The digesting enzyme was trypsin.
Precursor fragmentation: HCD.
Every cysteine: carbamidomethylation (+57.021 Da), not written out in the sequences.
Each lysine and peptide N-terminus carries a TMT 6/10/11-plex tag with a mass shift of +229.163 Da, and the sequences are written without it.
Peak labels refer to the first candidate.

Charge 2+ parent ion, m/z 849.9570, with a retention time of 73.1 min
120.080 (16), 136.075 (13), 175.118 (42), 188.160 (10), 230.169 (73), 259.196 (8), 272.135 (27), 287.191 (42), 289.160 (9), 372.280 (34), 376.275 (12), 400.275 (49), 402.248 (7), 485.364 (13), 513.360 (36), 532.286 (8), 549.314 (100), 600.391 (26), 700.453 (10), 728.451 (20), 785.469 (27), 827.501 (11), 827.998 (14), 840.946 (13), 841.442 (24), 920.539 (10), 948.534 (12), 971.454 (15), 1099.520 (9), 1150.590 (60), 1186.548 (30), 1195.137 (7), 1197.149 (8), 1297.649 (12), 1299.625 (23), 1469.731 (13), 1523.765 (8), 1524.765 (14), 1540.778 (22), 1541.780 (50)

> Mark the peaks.
  175.118 y_1 +R
  289.160 y_2 +N
  402.248 y_3 +I
  549.314 y_4 +F
  971.454 y_8
  1099.520 y_9 +Q
  1186.548 y_10 +S
  1299.625 y_11 +L
  287.191 b_1 +G
  400.275 b_2 +L
  513.360 b_3 +L
  600.391 b_4 +S
  728.451 b_5 +Q
  785.469 b_6 +G
  948.534 b_7 +Y
  1150.590 b_9 +SD
  1297.649 b_10 +F
  272.135 y_2-NH3
  532.286 y_4-NH3
  259.196 a_1
  372.280 a_2
  485.364 a_3
  700.453 a_5
  920.539 a_7
  840.946 p-H2O++
  841.442 p-NH3++
  120.080 immonium F
  136.075 immonium Y
  230.169 whole tag

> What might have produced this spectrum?
GLLSQGYSDFINR
Conf.: almost certain